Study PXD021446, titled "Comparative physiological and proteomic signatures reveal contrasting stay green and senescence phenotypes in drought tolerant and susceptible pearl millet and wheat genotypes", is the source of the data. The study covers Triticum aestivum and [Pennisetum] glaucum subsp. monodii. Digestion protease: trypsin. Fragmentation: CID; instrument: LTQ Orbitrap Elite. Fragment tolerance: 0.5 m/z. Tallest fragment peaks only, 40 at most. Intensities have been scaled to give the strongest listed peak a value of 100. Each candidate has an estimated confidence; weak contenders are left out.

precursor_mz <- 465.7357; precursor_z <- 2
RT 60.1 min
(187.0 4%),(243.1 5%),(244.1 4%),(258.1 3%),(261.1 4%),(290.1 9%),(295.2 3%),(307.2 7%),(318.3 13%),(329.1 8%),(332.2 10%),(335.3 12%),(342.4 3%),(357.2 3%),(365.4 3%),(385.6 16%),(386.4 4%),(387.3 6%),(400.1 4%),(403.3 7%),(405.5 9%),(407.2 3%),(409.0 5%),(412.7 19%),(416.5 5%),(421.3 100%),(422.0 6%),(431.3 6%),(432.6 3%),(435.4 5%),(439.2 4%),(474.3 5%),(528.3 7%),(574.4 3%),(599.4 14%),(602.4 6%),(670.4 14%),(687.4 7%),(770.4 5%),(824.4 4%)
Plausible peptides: {"DAAAQAAAK[+43.0058]A": "fairly high"}
Mods: carbamylation on K9 | Intensity explained: 55% | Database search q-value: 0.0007 | Neutral mass: 929.457 Da | Order not fixed by the main ion series: D1-A2
Fragment ions:
(187.0 4%) b2,(243.1 5%) y2-H2O,(244.1 4%) ?,(258.1 3%) b3,(261.1 4%) y2,(290.1 9%) ?,(295.2 3%) ?,(307.2 7%) ?,(318.3 13%) ?,(329.1 8%) b4,(332.2 10%) y3,(335.3 12%) ?,(342.4 3%) ?,(357.2 3%) ?,(365.4 3%) ?,(385.6 16%) ?,(386.4 4%) ?,(387.3 6%) ?,(400.1 4%) ?,(403.3 7%) y4,(405.5 9%) ?,(407.2 3%) ?,(409.0 5%) ?,(412.7 19%) ?,(416.5 5%) ?,(421.3 100%) b9^2,(422.0 6%) ?,(431.3 6%) ?,(432.6 3%) ?,(435.4 5%) ?,(439.2 4%) b5-H2O,(474.3 5%) y5,(528.3 7%) b6,(574.4 3%) ?,(599.4 14%) b7,(602.4 6%) y6,(670.4 14%) b8,(687.4 7%) ?,(770.4 5%) ?,(824.4 4%) b9-NH3